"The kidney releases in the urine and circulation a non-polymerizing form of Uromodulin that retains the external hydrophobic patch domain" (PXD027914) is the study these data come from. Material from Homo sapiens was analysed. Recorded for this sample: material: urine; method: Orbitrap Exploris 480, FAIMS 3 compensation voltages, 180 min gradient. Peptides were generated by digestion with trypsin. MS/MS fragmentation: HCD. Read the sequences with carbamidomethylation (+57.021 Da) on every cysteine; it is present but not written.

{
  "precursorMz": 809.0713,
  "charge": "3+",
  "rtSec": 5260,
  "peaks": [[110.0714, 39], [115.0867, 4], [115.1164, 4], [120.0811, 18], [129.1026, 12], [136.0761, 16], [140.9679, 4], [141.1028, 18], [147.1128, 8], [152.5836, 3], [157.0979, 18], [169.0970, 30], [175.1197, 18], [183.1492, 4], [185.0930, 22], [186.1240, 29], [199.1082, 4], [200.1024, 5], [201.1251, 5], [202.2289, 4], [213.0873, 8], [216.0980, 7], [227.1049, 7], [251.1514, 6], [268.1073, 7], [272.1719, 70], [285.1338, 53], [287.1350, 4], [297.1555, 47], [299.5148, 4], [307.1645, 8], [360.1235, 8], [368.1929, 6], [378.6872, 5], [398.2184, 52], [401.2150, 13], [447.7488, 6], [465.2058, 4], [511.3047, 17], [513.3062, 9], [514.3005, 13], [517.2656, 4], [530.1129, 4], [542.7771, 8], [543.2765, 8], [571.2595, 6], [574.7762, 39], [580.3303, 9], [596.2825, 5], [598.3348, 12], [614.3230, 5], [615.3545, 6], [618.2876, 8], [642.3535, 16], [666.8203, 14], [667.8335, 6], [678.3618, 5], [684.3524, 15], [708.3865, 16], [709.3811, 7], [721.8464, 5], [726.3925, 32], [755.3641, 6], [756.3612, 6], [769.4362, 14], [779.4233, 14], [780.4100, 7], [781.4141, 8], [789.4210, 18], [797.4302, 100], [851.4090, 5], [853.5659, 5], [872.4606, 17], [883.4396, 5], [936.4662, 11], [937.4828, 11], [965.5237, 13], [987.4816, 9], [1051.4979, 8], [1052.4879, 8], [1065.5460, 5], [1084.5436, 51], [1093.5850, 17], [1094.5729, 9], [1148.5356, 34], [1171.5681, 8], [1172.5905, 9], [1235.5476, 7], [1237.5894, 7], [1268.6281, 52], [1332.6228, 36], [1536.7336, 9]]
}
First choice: FHILSQAPAQPSPDM[+15.9949]FQLEPR 99%
Monoisotopic mass: 2424.1896 Da; Precursor error: +1.0 ppm; Share of listed intensity explained: 78%; Bond coverage: 19 of 20; Organism: Homo sapiens; Observed mass: 2424.192 Da; Order not fixed by the main ion series: F1-H2
Ion assignments: 110.0714 Imm-H, 120.0811 Imm-F, 141.1028 int. AP-CO, 157.0979 int. PS-CO, 169.0970 int. AP, 175.1197 y1, 185.0930 int. PS, 199.1082 int. EP-CO, 200.1024 int. QA, 201.1251 int. LS, 213.0873 int. PD, 216.0980 int. SQ, 227.1049 int. EP, 251.1514 int. HI, 272.1719 y2, 285.1338 b2, 287.1350 int. SQA, 297.1555 int. QAP, 360.1235 int. PDM[+15.9949], 368.1929 int. QAPA, 398.2184 b3, 401.2150 y3, 447.7488 b8²⁺, 511.3047 b4, 514.3005 y4, 542.7771 y9-CH4SO²⁺, 543.2765 y9-CH4SO²⁺ iso1, 574.7762 y9²⁺, 580.3303 b5-H2O, 598.3348 b5, 618.2876 y10²⁺, 642.3535 y5, 666.8203 y11²⁺, 708.3865 b6-H2O, 721.8464 y12-H2O²⁺, 726.3925 b6, 769.4362 a7, 779.4233 b7-H2O, 780.4100 b7-NH3, 789.4210 y6, 797.4302 b7, 872.4606 y7-CH4SO, 883.4396 b16-H2O²⁺, 936.4662 y7, 965.5237 b9, 1051.4979 y8, 1084.5436 y9-CH4SO, 1093.5850 b10, 1148.5356 y9, 1171.5681 y10-CH4SO, 1268.6281 y11-CH4SO, 1332.6228 y11